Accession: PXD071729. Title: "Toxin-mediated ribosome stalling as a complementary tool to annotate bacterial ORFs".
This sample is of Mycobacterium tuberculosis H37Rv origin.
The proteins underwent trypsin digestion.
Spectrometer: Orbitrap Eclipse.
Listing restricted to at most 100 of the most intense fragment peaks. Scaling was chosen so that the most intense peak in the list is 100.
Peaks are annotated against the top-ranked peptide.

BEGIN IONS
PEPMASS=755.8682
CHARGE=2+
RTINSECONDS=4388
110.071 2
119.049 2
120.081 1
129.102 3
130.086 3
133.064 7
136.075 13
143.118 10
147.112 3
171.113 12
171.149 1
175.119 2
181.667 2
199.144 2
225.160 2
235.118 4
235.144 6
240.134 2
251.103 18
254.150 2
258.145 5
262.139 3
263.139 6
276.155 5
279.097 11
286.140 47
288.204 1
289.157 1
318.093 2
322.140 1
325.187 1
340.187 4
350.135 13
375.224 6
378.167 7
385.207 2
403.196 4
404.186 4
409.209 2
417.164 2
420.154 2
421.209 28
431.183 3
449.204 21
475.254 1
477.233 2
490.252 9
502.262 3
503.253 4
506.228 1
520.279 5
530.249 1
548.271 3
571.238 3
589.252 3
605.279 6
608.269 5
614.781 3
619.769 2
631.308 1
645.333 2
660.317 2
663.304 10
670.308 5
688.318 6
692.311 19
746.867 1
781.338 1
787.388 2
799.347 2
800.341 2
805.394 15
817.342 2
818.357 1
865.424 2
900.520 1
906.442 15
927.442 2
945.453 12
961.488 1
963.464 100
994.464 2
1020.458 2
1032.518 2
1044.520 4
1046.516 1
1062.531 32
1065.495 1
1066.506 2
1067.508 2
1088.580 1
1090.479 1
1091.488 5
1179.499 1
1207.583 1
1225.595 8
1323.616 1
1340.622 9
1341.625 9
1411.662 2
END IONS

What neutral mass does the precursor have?
The calculation (m/z − 1.00728) × 2 returns 1509.722 Da.

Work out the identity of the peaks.
147.112 y1 +K; 276.155 y2 +E; 375.224 y3 +V; 490.252 y4 +D; 605.279 y5 +D; 692.311 y6 +S; 805.394 y7 +L; 403.196 y7++; 963.464 y9 +GT; 1062.531 y10 +V; 1225.595 y11 +Y; 1340.622 y12 +D; 1411.662 y13 +A; 171.113 b2 +VA; 286.140 b3 +D; 449.204 b4 +Y; 548.271 b5 +V; 129.102 y1-H2O; 130.086 y1-NH3; 787.388 y7-H2O; 945.453 y9-H2O; 1044.520 y10-H2O; 1207.583 y11-H2O; 143.118 a2; 258.145 a3; 421.209 a4; 520.279 a5; 746.867 prec-H2O++; 235.144 internal-YV-CO; 251.103 internal-DY-CO; 263.139 internal-YV; 279.097 internal-DY; 318.093 internal-SDD; 350.135 internal-ADY; 378.167 internal-DYV; 417.164 internal-SDDV; 136.075 imm(Y); 1341.625 y12 iso1

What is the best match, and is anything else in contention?
VADYVGTLSDDVEK (99%)

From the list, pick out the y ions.
y1, y2, y3, y4, y5, y6, y7, y9, y10, y11, y12 and y13.

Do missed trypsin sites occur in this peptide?
Missed sites: 0.

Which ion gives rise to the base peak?
m/z 963.464 represents y9, namely the last 9 residues (GTLSDDVEK), charge 1+.